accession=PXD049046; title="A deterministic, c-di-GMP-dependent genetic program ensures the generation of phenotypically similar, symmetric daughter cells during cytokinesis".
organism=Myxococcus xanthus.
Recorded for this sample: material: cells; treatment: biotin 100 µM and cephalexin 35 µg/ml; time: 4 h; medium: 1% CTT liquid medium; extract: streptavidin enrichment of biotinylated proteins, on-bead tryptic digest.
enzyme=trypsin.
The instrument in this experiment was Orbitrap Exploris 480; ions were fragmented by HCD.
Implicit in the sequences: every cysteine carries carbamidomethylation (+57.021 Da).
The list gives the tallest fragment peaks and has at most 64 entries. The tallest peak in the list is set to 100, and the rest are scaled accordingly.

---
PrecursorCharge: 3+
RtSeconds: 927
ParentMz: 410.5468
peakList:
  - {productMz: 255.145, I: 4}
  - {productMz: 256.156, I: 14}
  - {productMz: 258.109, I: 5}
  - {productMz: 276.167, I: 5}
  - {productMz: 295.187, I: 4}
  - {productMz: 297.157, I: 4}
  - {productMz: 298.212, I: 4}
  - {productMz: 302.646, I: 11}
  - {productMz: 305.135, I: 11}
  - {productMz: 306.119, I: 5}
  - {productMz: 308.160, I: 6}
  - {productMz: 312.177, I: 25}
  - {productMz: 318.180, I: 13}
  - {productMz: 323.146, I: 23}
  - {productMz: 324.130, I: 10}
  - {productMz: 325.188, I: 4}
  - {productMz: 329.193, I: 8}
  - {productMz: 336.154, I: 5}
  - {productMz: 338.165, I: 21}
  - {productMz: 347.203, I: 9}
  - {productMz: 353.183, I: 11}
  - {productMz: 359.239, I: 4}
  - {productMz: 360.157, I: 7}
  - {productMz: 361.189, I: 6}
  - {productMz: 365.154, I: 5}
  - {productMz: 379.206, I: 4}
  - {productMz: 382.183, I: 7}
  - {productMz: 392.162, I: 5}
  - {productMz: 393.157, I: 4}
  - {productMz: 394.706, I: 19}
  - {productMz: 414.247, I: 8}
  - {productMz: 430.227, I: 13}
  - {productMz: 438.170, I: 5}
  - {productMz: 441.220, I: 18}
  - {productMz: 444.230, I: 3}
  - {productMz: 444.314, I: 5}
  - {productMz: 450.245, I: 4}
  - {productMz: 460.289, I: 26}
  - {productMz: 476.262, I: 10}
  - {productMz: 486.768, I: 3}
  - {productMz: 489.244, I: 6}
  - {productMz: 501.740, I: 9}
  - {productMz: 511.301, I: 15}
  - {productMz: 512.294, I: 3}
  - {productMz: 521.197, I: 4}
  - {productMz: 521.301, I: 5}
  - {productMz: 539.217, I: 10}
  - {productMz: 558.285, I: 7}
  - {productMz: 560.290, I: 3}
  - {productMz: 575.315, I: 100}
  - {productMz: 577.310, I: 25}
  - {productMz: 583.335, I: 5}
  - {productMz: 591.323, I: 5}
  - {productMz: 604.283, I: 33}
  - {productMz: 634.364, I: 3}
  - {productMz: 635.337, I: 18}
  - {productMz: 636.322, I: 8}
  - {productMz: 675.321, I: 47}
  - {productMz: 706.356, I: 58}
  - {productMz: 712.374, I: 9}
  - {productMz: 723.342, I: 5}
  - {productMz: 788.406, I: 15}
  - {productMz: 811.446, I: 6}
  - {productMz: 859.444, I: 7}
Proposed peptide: EQLALAYEHR
Probability correct: 99%
Lower-ranked matches: none
Modifications: none | Calculated mass: 1228.6200 Da | Precursor error: -1.2 ppm | Share of listed intensity explained: 30% | Backbone bonds with an ion: 7 of 9 | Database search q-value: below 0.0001 | Protein: Teichoic acid biosynthesis protein (HNV28_23810, A0A7Y4IL76) | Location: 350-359 | Species: Myxococcus xanthus | Measured neutral mass: 1228.619 Da
Marked peaks:
  258.11 b2+
  298.21 internal-LAL
  302.65 y4++
  312.18 y2+
  338.17 y5++
  353.18 b3-H2O+
  394.71 y6++
  430.23 y7++
  441.22 y3+
  486.77 y8++
  604.28 y4+
  675.32 y5+
  788.41 y6+
  859.44 y7+
Looks chimeric with: IMDLATR, charge 2, m/z 410.22; its peaks: y2+ 276.17, y3+ 347.20, b3+ 360.16, y4+ 460.29, y5+ 575.32, y6+ 706.36